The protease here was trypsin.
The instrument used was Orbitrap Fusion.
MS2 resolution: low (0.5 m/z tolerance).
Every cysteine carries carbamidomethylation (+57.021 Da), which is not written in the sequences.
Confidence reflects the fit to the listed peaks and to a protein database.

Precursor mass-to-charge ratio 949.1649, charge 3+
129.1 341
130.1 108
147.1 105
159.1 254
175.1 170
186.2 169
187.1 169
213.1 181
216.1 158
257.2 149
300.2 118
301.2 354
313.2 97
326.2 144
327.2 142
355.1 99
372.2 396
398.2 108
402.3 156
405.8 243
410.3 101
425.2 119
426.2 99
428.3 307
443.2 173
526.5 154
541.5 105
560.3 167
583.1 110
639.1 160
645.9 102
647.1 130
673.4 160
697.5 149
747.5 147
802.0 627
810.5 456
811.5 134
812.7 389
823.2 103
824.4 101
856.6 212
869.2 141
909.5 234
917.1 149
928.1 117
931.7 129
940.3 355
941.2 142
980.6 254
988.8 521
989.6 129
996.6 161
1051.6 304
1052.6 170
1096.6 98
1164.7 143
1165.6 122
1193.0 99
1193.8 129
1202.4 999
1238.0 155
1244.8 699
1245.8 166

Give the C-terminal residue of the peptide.
Arginine (R)

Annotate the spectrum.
{"y1": 175.1, "y3++": 216.1, "y4": 560.3, "y5": 673.4, "y6": 810.5, "y6++": 405.8, "y7": 909.5, "y8": 980.6, "y9": 1051.6, "y9++": 526.5, "y10": 1164.7, "y11++": 647.1, "y12++": 697.5, "y17++": 940.3, "y18++": 988.8, "y20++": 1096.6, "y22++": 1202.4, "y22+++": 802.0, "y23++": 1238.0, "b3": 301.2, "b4": 372.2, "b5": 443.2, "b4-NH3": 355.1, "b5-H2O": 425.2, "a2": 159.1, "y6 13C": 811.5, "y10 13C": 1165.6}

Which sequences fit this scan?
* SVNAAPDSKPSVIGETQLAAVHIEQQR, firm, 99%

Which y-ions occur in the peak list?
y1, y3, y4, y5, y6, y7, y8, y9, y10, y11, y12, y17, y18, y20, y22 and y23.

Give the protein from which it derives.
Thioesterase (MSMEG_4698, A0R1C1), residues 92 to 118.

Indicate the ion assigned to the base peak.
The signal at m/z 1202.4 corresponds to y22++, namely the last 22 residues (PDSKPSVIGETQLAAVHIEQQR), charge 2+.

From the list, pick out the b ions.
b3, b4 and b5.